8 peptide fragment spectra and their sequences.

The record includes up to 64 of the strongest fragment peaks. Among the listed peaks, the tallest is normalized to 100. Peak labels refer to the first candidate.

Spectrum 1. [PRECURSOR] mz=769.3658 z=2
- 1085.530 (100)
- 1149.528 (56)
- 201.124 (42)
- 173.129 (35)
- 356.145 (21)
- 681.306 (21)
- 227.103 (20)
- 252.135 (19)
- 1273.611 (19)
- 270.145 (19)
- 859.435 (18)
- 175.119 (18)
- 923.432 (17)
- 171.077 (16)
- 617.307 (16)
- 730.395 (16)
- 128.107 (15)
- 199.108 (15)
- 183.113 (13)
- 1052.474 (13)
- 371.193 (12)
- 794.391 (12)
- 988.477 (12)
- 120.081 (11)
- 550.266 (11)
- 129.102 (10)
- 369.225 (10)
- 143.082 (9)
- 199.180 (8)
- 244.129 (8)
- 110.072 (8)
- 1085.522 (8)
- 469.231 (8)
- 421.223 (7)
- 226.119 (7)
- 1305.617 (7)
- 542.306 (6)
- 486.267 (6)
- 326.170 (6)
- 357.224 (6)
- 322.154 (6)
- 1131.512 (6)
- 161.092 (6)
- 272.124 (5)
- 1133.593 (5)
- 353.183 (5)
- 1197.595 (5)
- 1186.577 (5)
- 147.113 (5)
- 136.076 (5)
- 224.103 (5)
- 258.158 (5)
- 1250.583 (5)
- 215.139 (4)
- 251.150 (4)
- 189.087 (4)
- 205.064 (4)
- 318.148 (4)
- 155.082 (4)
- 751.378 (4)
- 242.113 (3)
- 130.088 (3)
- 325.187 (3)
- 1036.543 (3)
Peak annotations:
173.129  a2
175.119  y1
183.113  b2-H2O
201.124  b2
258.158  y2-CH4SO
270.145  b3-H2O
322.154  y2
356.145  int(PEE)
357.224  y3-CH4SO
371.193  b4-H2O
421.223  y3
469.231  int(PEEI)
486.267  y4-CH4SO
550.266  y4
617.307  y5-CH4SO
681.306  y5
730.395  y6-CH4SO
794.391  y6
859.435  y7-CH4SO
923.432  y7
988.477  y8-CH4SO
1052.474  y8
1085.530  y9-CH4SO
1131.512  y9-H2O
1149.528  y9
1186.577  y10-CH4SO
1250.583  y10
1273.611  y11-CH4SO
Sequence: VTSTPEEIMEVM(ox)R [very high]

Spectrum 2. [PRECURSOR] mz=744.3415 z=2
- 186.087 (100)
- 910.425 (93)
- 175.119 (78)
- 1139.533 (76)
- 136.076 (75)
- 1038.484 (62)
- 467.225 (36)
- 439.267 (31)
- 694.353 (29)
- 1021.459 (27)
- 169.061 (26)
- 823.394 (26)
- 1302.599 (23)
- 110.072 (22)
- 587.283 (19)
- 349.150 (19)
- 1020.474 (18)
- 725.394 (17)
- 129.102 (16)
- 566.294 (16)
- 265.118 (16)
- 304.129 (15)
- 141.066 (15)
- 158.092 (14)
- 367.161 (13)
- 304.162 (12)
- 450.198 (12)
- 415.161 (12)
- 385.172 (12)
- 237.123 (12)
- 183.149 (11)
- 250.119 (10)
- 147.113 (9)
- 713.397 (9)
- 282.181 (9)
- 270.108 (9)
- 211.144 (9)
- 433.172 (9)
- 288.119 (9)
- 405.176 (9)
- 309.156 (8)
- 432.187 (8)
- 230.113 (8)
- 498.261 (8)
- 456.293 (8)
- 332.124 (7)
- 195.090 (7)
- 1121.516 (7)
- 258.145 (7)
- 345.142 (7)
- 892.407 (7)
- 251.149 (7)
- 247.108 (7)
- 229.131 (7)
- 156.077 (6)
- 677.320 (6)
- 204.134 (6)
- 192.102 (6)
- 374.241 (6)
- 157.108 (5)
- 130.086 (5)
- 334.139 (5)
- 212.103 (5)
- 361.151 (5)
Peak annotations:
136.076  immonium Y
157.108  y1-H2O
158.092  a2
169.061  b2-NH3
175.119  y1
186.087  b2
212.103  int(TQ-H2O)
230.113  int(TQ)
237.123  int(YT-CO)
247.108  int(YT-H2O)
265.118  int(YT)
304.162  y2
332.124  b3-NH3
345.142  int(QSE)
349.150  b3
432.187  b4-H2O
433.172  b4-NH3
450.198  b4
467.225  y3
566.294  y4
677.320  y5-NH3
694.353  y5
823.394  y6
910.425  y7
1020.474  y8-H2O
1021.459  b9
1038.484  y8
1121.516  y9-H2O
1139.533  y9
1302.599  y10
Sequence: ANYTQSEQVYER [very high]

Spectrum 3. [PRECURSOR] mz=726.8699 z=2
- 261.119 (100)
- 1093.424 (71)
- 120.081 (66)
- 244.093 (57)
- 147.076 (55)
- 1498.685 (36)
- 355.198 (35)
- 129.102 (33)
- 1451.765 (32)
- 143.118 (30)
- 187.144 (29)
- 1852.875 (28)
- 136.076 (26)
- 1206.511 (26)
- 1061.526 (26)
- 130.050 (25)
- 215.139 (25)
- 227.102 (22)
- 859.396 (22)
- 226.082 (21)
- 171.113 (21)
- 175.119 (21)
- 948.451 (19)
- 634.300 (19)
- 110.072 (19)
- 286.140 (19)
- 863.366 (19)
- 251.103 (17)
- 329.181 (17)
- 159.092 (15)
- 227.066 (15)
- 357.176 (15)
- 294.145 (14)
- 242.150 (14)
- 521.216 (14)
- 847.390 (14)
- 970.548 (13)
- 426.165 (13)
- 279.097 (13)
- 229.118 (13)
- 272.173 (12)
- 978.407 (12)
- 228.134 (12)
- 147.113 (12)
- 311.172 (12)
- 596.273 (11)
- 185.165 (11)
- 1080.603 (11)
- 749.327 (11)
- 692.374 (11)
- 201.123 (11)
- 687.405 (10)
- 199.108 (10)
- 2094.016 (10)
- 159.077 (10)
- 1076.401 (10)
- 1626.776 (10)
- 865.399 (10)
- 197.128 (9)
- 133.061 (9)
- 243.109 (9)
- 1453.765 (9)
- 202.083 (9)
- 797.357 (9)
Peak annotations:
120.081  immonium F
130.050  y1-NH3
147.076  y1
159.077  b2
243.109  y2-H2O
244.093  y2-NH3
261.119  y2
311.172  int(TIN-H2O)
329.181  int(TIN)
357.176  y3-NH3
847.390  b9-H2O
865.399  b9
1061.526  b11-H2O
Sequence: TGFSNSLSALTINQ [high]

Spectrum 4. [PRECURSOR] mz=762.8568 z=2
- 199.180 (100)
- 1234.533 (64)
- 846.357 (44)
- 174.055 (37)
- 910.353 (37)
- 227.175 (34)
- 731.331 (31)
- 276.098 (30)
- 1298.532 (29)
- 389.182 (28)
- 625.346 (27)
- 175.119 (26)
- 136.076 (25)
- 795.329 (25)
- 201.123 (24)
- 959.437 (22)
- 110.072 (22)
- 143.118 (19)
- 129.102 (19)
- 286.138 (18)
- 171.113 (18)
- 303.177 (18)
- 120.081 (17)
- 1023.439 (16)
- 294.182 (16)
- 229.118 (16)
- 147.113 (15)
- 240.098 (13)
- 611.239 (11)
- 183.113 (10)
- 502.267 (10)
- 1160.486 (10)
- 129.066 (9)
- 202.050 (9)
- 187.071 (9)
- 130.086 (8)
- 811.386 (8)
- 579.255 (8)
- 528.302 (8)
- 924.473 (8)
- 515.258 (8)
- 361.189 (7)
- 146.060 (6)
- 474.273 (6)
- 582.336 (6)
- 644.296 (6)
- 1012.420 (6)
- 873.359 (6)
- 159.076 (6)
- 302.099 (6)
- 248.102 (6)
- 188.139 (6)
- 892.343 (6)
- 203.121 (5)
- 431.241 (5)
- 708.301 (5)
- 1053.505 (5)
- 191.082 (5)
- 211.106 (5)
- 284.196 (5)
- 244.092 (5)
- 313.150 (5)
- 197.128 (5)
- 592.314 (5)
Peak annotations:
120.081  immonium F
129.102  y1-H2O
130.086  y1-NH3
143.118  a2
147.113  y1
171.113  b2
286.138  b3
294.182  y2
811.386  y7
924.473  y8
1053.505  y9
Sequence: VADADELDDSTVFK [high]

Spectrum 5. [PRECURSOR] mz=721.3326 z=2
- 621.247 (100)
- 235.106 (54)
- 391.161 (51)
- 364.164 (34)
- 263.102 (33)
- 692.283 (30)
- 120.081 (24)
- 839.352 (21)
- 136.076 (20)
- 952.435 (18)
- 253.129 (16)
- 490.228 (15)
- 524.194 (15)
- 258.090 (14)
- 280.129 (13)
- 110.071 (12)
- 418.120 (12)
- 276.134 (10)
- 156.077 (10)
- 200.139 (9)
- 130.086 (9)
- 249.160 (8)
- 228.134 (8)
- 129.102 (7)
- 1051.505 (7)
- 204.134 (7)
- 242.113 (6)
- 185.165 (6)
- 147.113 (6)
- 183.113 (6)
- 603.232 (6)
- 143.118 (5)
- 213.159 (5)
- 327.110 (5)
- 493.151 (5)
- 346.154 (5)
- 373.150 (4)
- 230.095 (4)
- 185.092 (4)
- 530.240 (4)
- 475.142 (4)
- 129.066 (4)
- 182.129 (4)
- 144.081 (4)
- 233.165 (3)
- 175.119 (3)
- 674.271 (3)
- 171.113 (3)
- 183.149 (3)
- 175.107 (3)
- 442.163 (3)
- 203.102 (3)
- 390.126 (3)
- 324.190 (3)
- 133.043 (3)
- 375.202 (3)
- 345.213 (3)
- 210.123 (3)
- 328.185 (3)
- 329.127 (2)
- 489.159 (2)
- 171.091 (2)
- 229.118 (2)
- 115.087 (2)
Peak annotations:
120.081  immonium F
129.102  y1-H2O
130.086  y1-NH3
133.043  immonium C(cam)
147.113  y1
185.165  int(VL-CO)
200.139  int(QV-CO)
204.134  y2
213.159  int(VL)
228.134  int(QV)
230.095  int(PC(cam)-CO)
235.106  a2
258.090  int(PC(cam))
263.102  b2
276.134  int(FQ)
329.127  int(APC(cam))
346.154  y3-H2O
364.164  y3
373.150  b3-H2O
375.202  int(FQV)
391.161  b3
418.120  int(PC(cam)C(cam))
475.142  int(PC(cam)C(cam)G)
489.159  int(APC(cam)C(cam))
490.228  b4
524.194  y4
621.247  y5
692.283  y6
839.352  y7
952.435  y8
1051.505  y9
Sequence: DFQVLFAPC(cam)C(cam)GK [very high]

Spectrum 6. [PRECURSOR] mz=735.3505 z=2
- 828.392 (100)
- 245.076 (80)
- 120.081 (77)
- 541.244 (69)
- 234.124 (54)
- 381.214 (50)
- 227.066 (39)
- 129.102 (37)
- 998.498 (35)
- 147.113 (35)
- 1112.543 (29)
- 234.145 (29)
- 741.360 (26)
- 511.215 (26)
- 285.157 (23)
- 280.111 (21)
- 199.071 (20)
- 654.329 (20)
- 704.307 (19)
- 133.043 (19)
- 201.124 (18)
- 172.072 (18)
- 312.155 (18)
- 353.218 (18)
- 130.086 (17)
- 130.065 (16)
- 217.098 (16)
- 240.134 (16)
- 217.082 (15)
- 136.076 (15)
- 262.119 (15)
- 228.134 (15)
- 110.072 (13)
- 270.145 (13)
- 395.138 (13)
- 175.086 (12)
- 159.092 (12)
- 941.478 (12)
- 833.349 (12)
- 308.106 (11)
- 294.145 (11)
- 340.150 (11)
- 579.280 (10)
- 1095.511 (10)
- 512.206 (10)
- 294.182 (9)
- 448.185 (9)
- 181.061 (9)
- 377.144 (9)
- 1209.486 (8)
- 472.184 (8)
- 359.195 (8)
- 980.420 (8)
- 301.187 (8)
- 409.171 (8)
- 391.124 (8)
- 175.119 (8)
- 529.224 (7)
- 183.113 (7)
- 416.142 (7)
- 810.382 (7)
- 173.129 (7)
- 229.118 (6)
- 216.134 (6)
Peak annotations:
120.081  immonium F
129.102  y1-H2O
130.086  y1-NH3
133.043  immonium C(cam)
147.113  y1
172.072  int(NG)
173.129  int(IS-CO)
183.113  int(IS-H2O)
201.124  int(IS)
216.134  y2-H2O
217.082  a2
227.066  b2-H2O
228.134  int(IN)
229.118  int(DI)
234.145  y2
245.076  b2
280.111  int(C(cam)F-CO)
285.157  int(ING)
308.106  int(C(cam)F)
340.150  b3-H2O
381.214  y3
395.138  int(C(cam)FS)
448.185  int(SSLC(cam))
511.215  b5-H2O
529.224  b5
541.244  y4
654.329  y5
741.360  y6
810.382  y7-H2O
828.392  y7
941.478  y8
998.498  y9
1095.511  y10-NH3
1112.543  y10
Sequence: EDINGISSLC(cam)FSK [very high]

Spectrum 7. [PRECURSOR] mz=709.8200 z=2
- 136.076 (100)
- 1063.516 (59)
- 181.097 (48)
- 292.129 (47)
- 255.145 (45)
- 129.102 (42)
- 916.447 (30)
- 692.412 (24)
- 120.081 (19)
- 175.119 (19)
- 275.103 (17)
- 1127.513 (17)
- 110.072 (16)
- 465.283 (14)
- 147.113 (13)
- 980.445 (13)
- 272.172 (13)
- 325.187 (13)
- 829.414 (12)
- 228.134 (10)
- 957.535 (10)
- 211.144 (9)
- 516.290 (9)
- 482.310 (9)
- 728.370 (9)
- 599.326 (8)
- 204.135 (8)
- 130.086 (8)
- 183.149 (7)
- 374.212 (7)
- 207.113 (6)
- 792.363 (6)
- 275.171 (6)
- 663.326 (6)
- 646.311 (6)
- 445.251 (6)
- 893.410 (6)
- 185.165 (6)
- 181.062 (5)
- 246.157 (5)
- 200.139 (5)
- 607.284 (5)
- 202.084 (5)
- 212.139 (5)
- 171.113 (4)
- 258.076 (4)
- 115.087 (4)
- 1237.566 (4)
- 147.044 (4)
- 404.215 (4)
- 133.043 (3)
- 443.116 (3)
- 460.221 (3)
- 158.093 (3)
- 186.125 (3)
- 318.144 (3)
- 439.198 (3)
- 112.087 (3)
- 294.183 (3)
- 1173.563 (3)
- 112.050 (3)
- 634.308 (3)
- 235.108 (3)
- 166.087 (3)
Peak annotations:
112.087  immonium R-NH3
120.081  immonium F
136.076  immonium Y
158.093  y1-NH3
175.119  y1
246.157  y2
275.103  b2-NH3
292.129  b2
374.212  y3
439.198  b3
445.251  y4
516.290  y5
599.326  y6-CH4SO
663.326  y6
728.370  y7-CH4SO
792.363  y7
829.414  y8-CH4SO
893.410  y8
916.447  y9-CH4SO
980.445  y9
1063.516  y10-CH4SO
1127.513  y10
1237.566  y11-H2O
Sequence: YQFSTEM(ox)AAQAR [very high]

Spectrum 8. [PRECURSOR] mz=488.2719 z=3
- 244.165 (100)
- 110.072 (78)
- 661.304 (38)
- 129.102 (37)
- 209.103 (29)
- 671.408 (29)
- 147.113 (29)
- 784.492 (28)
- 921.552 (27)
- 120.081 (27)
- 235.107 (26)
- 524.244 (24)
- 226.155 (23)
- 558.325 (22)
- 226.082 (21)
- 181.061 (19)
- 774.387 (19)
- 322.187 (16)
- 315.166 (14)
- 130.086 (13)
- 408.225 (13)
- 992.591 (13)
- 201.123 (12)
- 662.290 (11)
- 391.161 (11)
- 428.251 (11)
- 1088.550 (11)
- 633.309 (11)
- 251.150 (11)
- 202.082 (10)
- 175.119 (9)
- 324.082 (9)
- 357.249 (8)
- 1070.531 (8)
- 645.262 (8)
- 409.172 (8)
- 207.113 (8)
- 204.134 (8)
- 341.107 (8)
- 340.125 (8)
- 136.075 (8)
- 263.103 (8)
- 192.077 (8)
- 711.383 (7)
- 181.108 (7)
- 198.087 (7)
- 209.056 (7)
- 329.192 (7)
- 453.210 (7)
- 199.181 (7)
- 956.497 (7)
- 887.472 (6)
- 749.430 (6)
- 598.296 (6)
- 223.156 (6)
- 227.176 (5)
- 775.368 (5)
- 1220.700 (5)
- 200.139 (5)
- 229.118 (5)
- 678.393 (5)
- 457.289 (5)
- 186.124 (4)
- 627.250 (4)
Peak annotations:
110.072  immonium H
129.102  y1-H2O
130.086  y1-NH3
147.113  y1
181.108  int(AH-CO)
199.181  int(LL-CO)
201.123  int(LS)
202.082  int(SN)
209.103  int(AH)
223.156  int(HL-CO)
226.082  b2-NH3
226.155  y2-H2O
227.176  int(LL)
229.118  int(DL)
244.165  y2
251.150  int(HL)
315.166  int(LSN)
322.187  int(LAH)
340.125  b3-H2O
341.107  b3-NH3
357.249  y3
428.251  int(LLSN)
453.210  b4-H2O
524.244  b5-H2O
558.325  y5
661.304  b6-H2O
662.290  b6-NH3
671.408  y6
774.387  b7-H2O
775.368  b7-NH3
784.492  y7
887.472  b8-H2O
921.552  y8
992.591  y9
1088.550  b10-H2O
1220.700  y11
Sequence: QNDLAHLLSNLPK [very high]

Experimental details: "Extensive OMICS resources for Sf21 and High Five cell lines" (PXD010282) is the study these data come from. The study's record names Spodoptera frugiperda and Trichoplusia ni. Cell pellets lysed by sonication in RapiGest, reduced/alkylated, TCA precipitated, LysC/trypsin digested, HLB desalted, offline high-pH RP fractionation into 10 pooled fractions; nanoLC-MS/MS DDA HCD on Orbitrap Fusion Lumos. The digesting enzyme was trypsin. Peaks come from MaxQuant's processed lists, in which most multiply charged fragments are given as 1+.